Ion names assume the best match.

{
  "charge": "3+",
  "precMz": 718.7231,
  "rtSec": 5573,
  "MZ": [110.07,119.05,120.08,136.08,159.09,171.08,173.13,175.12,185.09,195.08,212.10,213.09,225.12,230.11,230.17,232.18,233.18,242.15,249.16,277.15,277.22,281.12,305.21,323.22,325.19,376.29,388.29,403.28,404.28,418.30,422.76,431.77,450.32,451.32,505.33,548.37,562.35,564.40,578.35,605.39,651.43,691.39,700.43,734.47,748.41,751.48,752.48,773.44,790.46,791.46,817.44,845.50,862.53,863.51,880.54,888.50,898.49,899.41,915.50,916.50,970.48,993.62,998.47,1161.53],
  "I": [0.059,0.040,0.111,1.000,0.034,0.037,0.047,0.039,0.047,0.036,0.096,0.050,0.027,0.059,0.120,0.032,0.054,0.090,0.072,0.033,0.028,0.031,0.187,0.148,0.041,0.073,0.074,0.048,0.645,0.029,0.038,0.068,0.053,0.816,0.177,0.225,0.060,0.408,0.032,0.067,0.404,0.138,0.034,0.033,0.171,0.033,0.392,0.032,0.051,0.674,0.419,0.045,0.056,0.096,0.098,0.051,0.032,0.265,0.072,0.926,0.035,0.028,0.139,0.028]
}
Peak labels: 136.08 = imm. Y | 212.10 = QT-H2O internal | 230.11 = QT internal | 242.15 = LQ internal | 249.16 = YL-CO internal | 277.15 = YL internal | 305.21 = tag ion | 376.29 = a1 | 404.28 = b1 | 431.77 = y5-H2O²⁺ | 451.32 = y1 | 505.33 = b2 | 562.35 = b3 | 564.40 = y2 | 651.43 = y3 | 691.39 = b4 | 734.47 = y4-H2O | 748.41 = b5 | 752.48 = y4 | 862.53 = y5-H2O | 863.51 = y5-NH3 | 880.54 = y5 | 899.41 = b6 | 970.48 = a7 | 993.62 = y6 | 998.47 = b7 | 1161.53 = b8
Rank 1: [+304.2071]-VTGEGC[+47.9847]VYLQTSLK[+304.2071], probable
PTMs: a TMTpro tag on the N-terminus, trioxidation on C6 and a TMTpro tag on K14
Chemical formula: C81[13C]14H158N18[15N]4O31S
Calculated mass: 2153.1535 Da
Precursor error: -2.8 ppm
Share of listed intensity explained: 59%
Bond coverage: 13 of 13

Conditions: Organism: Homo sapiens. Digestion: trypsin. Data were collected with HCD fragmentation on Orbitrap Exploris 480.